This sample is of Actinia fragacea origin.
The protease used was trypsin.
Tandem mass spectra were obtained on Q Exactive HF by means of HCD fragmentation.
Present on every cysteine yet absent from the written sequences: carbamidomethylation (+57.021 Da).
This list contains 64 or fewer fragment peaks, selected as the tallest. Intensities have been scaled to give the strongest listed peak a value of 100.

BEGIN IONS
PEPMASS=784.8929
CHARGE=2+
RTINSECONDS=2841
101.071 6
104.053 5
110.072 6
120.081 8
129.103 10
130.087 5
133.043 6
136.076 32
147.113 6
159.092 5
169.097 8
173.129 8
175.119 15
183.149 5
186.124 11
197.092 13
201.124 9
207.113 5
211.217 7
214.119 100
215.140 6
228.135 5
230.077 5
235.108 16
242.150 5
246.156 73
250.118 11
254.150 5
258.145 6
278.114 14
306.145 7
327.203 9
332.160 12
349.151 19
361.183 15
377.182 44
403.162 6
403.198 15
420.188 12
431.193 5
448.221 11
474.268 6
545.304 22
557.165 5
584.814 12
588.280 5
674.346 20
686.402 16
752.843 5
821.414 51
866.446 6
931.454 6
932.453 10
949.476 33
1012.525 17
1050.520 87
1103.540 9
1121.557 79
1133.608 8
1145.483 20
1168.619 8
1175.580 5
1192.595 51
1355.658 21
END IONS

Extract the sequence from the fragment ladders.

In neutral form, the 2+ precursor at m/z 784.8929 has a mass of 1567.771 Da.

Here is the y series, read from the C-terminus and starting from water plus a proton (19.018):
y1 175.119: +156.101 = R
y2 246.156: +71.037 = A
y3 361.183: +115.027 = D
y4 474.268: +113.085 = L/I
y5 545.304: +71.036 = A
y6 674.346: +129.042 = E
y7 821.414: +147.068 = F
y8 949.476: +128.062 = Q
y9 1050.520: +101.044 = T
y10 1121.557: +71.037 = A
y11 1192.595: +71.038 = A
y12 1355.658: +163.063 = Y
From the last y ion to the whole peptide (MH+): 213.12 = a gap that could be G + R, or N + V

b fragments, read from the N-terminus, starting with one proton (1.007):
b2 214.119: +213.112 = a gap that could be G + R, or N + V
b3 377.182: +163.063 = Y
b4 448.221: +71.039 = A

From these steps alone: (213.112 Da)YAATQFEALDAR. Any L could be I.

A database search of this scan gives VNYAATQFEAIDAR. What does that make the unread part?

VN accounts for the 213.112 gap (calc. 213.111).
The whole peptide comes to 1567.763 Da, against 1567.771 measured.

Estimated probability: 0.99
Assigned peaks: {"101.071": "imm(Q)", "120.081": "imm(F)", "136.076": "imm(Y)", "175.119": "y1", "186.124": "a2", "197.092": "b2-17", "207.113": "internal-YA-28", "214.119": "b2", "235.108": "internal-YA", "246.156": "y2", "250.118": "internal-NY-28", "278.114": "internal-NY", "306.145": "internal-YAA", "349.151": "internal-NYA", "361.183": "y3", "377.182": "b3", "420.188": "internal-NYAA", "431.193": "b4-17", "448.221": "b4", "474.268": "y4", "545.304": "y5", "674.346": "y6", "821.414": "y7", "931.454": "y8-18", "932.453": "y8-17", "949.476": "y8", "1050.520": "y9", "1103.540": "y10-18", "1121.557": "y10", "1175.580": "y11-17", "1192.595": "y11", "1355.658": "y12"}